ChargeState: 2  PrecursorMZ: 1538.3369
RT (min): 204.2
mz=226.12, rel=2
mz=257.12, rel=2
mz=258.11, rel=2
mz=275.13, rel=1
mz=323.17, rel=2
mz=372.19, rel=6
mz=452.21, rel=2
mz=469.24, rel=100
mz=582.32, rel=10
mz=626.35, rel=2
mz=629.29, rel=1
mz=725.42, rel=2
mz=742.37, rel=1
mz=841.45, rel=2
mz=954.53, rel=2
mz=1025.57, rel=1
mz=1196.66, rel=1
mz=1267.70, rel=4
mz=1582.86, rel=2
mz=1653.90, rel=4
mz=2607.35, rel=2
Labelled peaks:
mz,ion
226.12,int PQ
257.12,y2-H2O
258.11,y2-NH3
275.13,y2
323.17,int PPQ
372.19,y3
452.21,y4-NH3
469.24,y4
582.32,y5
626.35,b6
629.29,int PSPFAE
725.42,b7
1196.66,b11
1267.70,b12
1582.86,b15
1653.90,b16
Possible identities:
1) ALQEALVLSDRAPFAAPSPFAELVLPPQQ (confidence 0.90)
Calculated mass: 3074.6441 Da; Precursor error: +4.9 ppm; Bonds covered: 10 of 28; Taxon: Homo sapiens; Order not fixed by the main ion series: A1-L6, L8-R11, P13-A15, P17-V24

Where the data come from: Derived from Homo sapiens. Recorded for this sample: material: prostate tissue, FFPE radical prostatectomy; extract: whole cell protein extract, FASP digest; method: super-SILAC spike-in, SAX fractionation, Q Exactive. Ions fragmented via HCD.